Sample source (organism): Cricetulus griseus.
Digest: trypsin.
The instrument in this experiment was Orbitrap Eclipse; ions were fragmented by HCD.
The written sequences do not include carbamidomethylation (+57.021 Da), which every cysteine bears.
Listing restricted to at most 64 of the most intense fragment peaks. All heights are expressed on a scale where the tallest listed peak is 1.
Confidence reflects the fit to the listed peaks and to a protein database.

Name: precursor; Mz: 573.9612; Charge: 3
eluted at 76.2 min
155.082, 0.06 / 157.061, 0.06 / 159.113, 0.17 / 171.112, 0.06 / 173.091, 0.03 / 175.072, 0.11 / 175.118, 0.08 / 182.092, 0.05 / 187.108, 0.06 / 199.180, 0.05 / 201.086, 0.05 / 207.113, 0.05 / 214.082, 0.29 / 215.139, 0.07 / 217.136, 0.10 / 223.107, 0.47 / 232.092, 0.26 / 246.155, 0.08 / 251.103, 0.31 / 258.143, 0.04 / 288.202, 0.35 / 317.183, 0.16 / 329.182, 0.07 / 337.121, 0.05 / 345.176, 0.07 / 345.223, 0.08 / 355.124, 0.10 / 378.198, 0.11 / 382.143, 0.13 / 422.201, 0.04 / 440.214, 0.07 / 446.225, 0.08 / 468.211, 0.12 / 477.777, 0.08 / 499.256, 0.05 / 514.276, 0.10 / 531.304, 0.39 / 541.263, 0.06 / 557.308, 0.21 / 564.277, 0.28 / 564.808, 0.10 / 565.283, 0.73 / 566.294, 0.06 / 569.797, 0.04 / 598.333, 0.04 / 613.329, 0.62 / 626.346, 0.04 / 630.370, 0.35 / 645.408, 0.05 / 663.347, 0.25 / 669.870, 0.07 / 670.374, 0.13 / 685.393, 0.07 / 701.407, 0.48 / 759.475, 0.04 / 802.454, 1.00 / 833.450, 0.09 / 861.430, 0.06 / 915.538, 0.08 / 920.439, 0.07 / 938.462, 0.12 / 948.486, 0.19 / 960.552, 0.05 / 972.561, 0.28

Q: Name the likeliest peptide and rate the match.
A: {"SYMIPTNDLKPGDLR": "99%"}

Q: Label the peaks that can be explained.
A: y1+ (175.12); a2+ (223.11); b2+ (251.10); y2+ (288.20); b3+ (382.14); y9++ (514.28); PTNDL internal (541.26); y5+ (557.31); y10++ (564.81); y11++ (613.33); y12++ (669.87); y6+ (685.39)

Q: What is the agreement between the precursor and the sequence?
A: Calc. m/z 573.9627, error -2.5 ppm.

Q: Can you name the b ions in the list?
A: b2 and b3.

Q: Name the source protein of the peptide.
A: Cytochrome c oxidase subunit 2 (COX2, Q8WBA9), residues 120 to 134.